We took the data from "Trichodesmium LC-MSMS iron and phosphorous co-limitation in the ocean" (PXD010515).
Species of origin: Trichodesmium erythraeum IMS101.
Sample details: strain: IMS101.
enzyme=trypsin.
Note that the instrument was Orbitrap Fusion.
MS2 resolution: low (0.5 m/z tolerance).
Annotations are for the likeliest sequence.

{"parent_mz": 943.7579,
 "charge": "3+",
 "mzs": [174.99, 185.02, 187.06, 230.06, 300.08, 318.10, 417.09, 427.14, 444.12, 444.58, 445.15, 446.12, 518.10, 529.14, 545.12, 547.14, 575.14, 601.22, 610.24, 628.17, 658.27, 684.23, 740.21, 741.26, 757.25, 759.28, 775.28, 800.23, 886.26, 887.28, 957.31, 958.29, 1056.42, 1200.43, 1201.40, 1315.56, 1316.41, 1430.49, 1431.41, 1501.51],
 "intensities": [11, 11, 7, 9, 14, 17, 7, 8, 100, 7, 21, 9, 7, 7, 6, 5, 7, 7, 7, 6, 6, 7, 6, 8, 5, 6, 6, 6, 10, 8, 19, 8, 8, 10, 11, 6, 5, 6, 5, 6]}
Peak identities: b2 187.06, b5++ 300.08, y3-NH3 427.14, y3 444.12, b9++ 529.14, y9++ 601.22, b13-H2O++ 740.21, b16++ 957.31, y9 1201.40, y10-NH3 1315.56, y10-NH3 isotope 1316.41
Best match: ADYTFEC(cam)IGNINVMRQALEC(cam)C(cam)HK [45%]